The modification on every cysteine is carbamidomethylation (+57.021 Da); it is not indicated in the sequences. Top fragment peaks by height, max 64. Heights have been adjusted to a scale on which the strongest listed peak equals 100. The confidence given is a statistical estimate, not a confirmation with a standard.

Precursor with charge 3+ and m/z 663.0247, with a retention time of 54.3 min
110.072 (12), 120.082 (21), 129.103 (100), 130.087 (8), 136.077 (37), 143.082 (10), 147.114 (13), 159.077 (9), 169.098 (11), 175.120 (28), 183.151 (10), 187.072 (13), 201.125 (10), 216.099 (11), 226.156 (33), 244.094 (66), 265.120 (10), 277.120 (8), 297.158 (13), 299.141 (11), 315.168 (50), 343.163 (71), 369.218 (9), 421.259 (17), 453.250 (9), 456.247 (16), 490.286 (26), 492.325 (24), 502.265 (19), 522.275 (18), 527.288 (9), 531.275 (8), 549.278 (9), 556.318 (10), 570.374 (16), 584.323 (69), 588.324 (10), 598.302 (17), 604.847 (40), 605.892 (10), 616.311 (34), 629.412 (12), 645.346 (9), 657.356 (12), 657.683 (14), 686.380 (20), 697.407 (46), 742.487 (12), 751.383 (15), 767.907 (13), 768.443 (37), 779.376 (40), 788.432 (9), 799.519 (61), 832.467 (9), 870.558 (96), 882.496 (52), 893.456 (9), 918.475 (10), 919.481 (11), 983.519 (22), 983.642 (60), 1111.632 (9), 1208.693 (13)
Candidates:
* (-17.03)-QNVKYYPKTNALYFVR (confidence 0.99)
PTMs: cyclisation to pyroglutamate on the N-terminus
Theoretical neutral mass: 1986.0363 Da
Precursor mass error: +8.0 ppm
Bonds covered: 10 of 15
Precursor neutral mass: 1986.052 Da
Matched peaks:
mz,ion
584.323,y4
882.496,y7
697.407,y5
779.376,b6
604.847,y10^2+
768.443,y6
136.077,Y immonium
616.311,b5
175.120,y1
120.082,F immonium
686.380,y11^2+
598.302,b5-H2O
421.259,y3
751.383,a6
767.907,y12^2+
297.158,a3
1208.693,y10
657.356,p-NH3^3+
556.318,y9^2+
453.250,b4
1111.632,y9

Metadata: Taxonomy: Homo sapiens. The proteins underwent trypsin digestion. Fragmented by HCD.